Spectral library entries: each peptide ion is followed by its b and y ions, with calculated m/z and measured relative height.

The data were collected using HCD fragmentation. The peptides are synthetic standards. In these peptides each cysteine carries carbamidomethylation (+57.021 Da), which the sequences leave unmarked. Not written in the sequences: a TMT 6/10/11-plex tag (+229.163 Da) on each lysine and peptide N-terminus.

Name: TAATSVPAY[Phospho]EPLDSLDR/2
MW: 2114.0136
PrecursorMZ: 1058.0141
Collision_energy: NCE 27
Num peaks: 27
175.12 40 y1+
290.15 5 y2+
331.22 13 b1+
402.26 15 b2+
403.23 3 y3+
473.29 21 b3+
490.26 66 y4+
574.34 18 b4+
605.29 14 y5+
661.37 27 b5+
678.30 1 y11++
760.44 100 b6+
815.43 21 y7+
928.53 2 b8+
944.47 4 y8+
1171.56 3 b9+
1187.50 2 y9+
1300.60 13 b10+
1355.59 64 y11+
1454.66 7 y12+
1510.74 4 b12+
1541.69 7 y13+
1625.77 14 b13+
1642.74 6 y14+
1713.77 3 y15+
1784.81 3 y16+
1940.91 6 b16+

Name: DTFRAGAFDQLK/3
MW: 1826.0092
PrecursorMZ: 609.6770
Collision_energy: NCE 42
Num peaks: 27
345.20 38 b1+
375.21 21 b4++
376.28 100 y1+
410.73 2 b5++
439.24 4 b6++
446.24 27 b2+
474.76 6 b7++
489.36 46 y2+
548.29 5 b8++
593.31 16 b3+
605.81 95 b9++
617.42 40 y3+
617.86 1 y9++
669.84 18 b10++
691.39 2 y10++
726.38 5 b11++
741.92 19 y11++
749.41 2 b4+
820.45 1 b5+
877.47 1 b6+
879.51 7 y5+
948.51 2 b7+
950.55 2 y6+
1007.57 4 y7+
1078.61 7 y8+
1210.61 10 b9+
1338.66 2 b10+

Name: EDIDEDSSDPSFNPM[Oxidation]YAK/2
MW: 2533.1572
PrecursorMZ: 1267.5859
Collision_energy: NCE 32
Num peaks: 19
359.21 24 b1+
376.28 66 y1+
447.31 42 y2+
474.24 83 b2+
587.32 24 b3+
610.38 27 y3+
702.35 89 b4+
831.39 29 b5+
854.46 57 y5+
946.42 100 b6+
968.51 25 y6+
1033.45 11 b7+
1115.58 5 y7+
1120.48 14 b8+
1299.66 71 y9+
1419.60 7 b11+
1566.66 6 b12+
1588.75 6 y12+
1680.71 9 b13+

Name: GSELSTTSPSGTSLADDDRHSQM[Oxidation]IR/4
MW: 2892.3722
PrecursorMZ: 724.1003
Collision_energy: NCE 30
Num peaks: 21
175.12 3 y1+
435.24 29 y3+
503.27 12 b3+
529.76 6 y8++
587.28 6 y9++
616.35 21 b4+
634.63 38 y17+++
663.64 9 y18+++
680.31 9 y11++
703.38 26 b5+
736.85 3 y12++
780.37 6 y13++
804.43 15 b6+
830.89 9 y14++
859.40 18 y15++
902.92 24 y16++
905.48 9 b7+
951.44 100 y17++
992.51 18 b8+
994.96 24 y18++
1045.48 9 y19++

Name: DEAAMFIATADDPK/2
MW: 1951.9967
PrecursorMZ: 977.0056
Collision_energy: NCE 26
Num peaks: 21
345.20 3 b1+
376.28 4 y1+
473.33 100 y2+
474.24 3 b2+
545.28 4 b3+
588.36 13 y3+
616.31 6 b4+
747.35 7 b5+
774.42 3 y5+
875.47 5 y6+
894.42 7 b6+
946.50 8 y7+
1007.51 10 b7+
1059.59 4 y8+
1078.54 5 b8+
1179.59 2 b9+
1206.66 2 y9+
1250.63 1 b10+
1365.66 4 b11+
1408.73 1 y11+
1480.68 17 b12+

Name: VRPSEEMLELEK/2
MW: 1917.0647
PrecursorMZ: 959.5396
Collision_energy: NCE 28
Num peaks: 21
329.24 7 b1+
376.28 100 y1+
485.34 48 b2+
505.32 25 y2+
618.40 46 y3+
650.84 7 b9++
707.38 7 b10++
747.45 12 y4+
771.91 12 b11++
795.42 7 y11++
798.47 22 b5+
860.53 7 y5+
927.51 42 b6+
991.57 22 y6+
1058.55 6 b7+
1120.61 19 y7+
1171.63 5 b8+
1300.68 30 b9+
1413.76 9 b10+
1433.74 28 y10+
1542.80 33 b11+

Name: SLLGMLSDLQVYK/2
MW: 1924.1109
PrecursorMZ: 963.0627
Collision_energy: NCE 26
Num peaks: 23
317.20 27 b1+
376.28 78 y1+
430.29 48 b2+
539.34 69 y2+
543.37 81 b3+
600.39 30 b4+
638.41 29 y3+
731.43 56 b5+
766.47 28 y4+
844.52 73 b6+
879.55 100 y5+
931.55 25 b7+
994.58 24 y6+
1046.58 99 b8+
1081.61 71 y7+
1159.66 24 b9+
1194.69 48 y8+
1287.72 34 b10+
1325.73 20 y9+
1382.76 73 y10+
1386.79 39 b11+
1495.84 24 y11+
1549.85 22 b12+

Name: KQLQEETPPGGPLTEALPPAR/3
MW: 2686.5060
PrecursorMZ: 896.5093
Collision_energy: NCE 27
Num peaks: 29
175.12 1 y1+
414.79 2 b3++
440.26 19 y4+
478.82 5 b4++
543.34 7 b5++
553.35 1 y5+
607.86 24 b6++
624.38 3 y6+
638.36 4 y13++
658.38 73 b7++
686.88 100 y14++
706.91 7 b8++
737.41 6 y15++
753.43 1 y7+
783.95 4 b10++
812.46 7 b11++
854.47 2 y8+
968.05 1 b14++
1032.57 2 b15++
1064.61 4 y10+
1068.09 5 b16++
1121.63 1 y11+
1124.63 10 b17++
1178.65 3 y12+
1214.71 4 b6+
1275.71 10 y13+
1315.76 24 b7+
1372.76 18 y14+
1473.81 2 y15+